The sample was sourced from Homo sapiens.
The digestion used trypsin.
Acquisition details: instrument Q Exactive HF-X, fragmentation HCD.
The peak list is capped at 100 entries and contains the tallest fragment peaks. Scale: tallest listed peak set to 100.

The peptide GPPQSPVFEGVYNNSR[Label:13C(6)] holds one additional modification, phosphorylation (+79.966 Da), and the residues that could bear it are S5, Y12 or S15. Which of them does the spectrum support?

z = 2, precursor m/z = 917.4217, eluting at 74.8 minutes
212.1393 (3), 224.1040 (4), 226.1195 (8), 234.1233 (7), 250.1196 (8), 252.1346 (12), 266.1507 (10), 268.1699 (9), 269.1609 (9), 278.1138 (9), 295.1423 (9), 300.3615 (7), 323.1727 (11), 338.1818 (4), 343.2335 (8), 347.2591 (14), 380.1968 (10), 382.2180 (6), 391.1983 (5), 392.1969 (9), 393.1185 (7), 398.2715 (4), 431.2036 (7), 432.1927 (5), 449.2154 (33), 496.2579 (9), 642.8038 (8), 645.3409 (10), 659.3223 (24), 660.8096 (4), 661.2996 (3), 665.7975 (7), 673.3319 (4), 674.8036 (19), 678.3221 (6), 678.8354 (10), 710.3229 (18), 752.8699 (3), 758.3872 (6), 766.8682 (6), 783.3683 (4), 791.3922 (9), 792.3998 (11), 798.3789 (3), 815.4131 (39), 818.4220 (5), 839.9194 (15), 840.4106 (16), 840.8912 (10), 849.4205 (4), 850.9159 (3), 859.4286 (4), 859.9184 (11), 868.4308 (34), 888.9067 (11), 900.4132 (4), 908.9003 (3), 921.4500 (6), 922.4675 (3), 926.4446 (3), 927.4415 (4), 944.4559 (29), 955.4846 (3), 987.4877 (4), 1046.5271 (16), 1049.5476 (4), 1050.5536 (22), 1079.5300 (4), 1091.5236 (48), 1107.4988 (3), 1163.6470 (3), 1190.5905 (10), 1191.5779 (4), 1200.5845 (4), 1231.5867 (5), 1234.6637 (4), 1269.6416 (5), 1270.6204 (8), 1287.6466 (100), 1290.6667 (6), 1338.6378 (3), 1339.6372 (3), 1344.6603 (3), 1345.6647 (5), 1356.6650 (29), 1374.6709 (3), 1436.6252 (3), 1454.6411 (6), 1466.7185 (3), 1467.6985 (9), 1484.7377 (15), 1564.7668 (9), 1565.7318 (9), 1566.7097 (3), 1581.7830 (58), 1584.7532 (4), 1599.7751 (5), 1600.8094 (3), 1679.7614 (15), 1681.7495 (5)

The modification is located at S5, i.e. GPPQS[Phospho]PVFEGVYNNSR[Label:13C(6)]. Putting the modification on S5 matches y7 at 815.4131, y9 at 1091.5236 and y11 at 1287.6466; putting it on Y12 does not. The observation of y7 at 815.4131, y9 at 1091.5236 and y11 at 1287.6466 is consistent with S5 and inconsistent with S15.

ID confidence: very strong
Interpreted peaks:
226.1195	int(PQ)
234.1233	b3-H2O
250.1196	int(YN-CO)
252.1346	b3
268.1699	y2
278.1138	int(YN)
323.1727	int(PPQ)
380.1968	b4
382.2180	y3
393.1185	int(PQS[Phospho])
449.2154	b5-H3PO4
496.2579	y4
645.3409	b7-H3PO4
659.3223	y5
678.8354	y12-H3PO4^2+
758.3872	y6
791.3922	y14-H3PO4^2+
792.3998	b8-H3PO4
798.3789	y7-NH3
815.4131	y7
839.9194	y15-H3PO4^2+
868.4308	prec-H3PO4^2+
888.9067	y15^2+
908.9003	prec-NH3^2+
921.4500	b9-H3PO4
926.4446	y8-H2O
944.4559	y8
1091.5236	y9
1190.5905	y10
1269.6416	y11-H2O
1270.6204	y11-NH3
1287.6466	y11
1356.6650	y12-H3PO4
1436.6252	y12-H2O
1454.6411	y12
1484.7377	y13-H3PO4
1581.7830	y14-H3PO4
1679.7614	y14